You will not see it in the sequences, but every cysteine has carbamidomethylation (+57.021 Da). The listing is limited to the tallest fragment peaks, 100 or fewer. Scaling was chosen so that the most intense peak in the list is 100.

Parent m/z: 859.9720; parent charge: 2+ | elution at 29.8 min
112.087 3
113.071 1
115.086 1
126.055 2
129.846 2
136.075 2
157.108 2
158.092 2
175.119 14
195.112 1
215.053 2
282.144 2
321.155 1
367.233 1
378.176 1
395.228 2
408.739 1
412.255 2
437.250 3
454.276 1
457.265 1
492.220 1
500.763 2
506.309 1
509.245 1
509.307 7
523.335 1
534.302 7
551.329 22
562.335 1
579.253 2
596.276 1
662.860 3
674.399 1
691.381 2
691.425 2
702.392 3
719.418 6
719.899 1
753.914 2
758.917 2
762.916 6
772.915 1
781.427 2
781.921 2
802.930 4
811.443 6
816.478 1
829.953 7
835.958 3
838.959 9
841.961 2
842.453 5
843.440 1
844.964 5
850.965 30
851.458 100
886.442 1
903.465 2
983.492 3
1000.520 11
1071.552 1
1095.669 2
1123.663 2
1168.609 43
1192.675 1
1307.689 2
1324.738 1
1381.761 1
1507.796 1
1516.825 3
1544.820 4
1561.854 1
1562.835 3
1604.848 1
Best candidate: PPSLRPAPPPISGGGYR (0.99)
Modifications: none
Molecular formula: C78H123N23O21
Explained intensity: 82%
Protein's organism: Mus musculus
Observed mass: 1717.929 Da
Residues whose order the peaks leave open: P10-I11
Fragment annotation: 112.09 [imm R-NH3]; 136.08 [imm Y]; 157.11 [y1-H2O]; 158.09 [y1-NH3]; 175.12 [y1]; 195.11 [b2]; 282.14 [b3]; 321.16 [y2-NH3]; 367.23 [a4]; 378.18 [y3-NH3]; 395.23 [b4]; 408.74 [b8++]; 454.28 [int(PSLR)]; 457.27 [b9++]; 492.22 [y5-NH3]; 500.76 [y10++]; 509.25 [y5]; 523.34 [a5]; 534.30 [b5-NH3]; 551.33 [b5]; 562.34 [b11++]; 579.25 [y6-NH3]; 596.28 [y6]; 691.38 [b15++]; 691.43 [a7]; 702.39 [b7-NH3]; 719.42 [b7]; 753.91 [y15-H2O++]; 762.92 [y15++]; 772.92 [b16++]; 802.93 [y16-NH3++]; 811.44 [y16++]; 816.48 [b8]; 850.97 [parent-H2O++]; 851.46 [parent-NH3++]; 886.44 [y9-NH3]; 903.47 [y9]; 983.49 [y10-NH3]; 1000.52 [y10]; 1071.55 [y11]; 1095.67 [a11]; 1123.66 [b11]; 1168.61 [y12]; 1192.68 [b12-H2O]; 1324.74 [b14]; 1381.76 [b15]; 1507.80 [y15-NH3]; 1516.83 [a16]; 1544.82 [b16]; 1604.85 [y16-NH3]

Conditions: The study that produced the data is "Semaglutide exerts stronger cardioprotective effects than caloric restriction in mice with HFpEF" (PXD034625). Species sampled: Mus musculus. Conditions of this sample: material: blood plasma. The digestion used trypsin. The peptide ions were fragmented by HCD.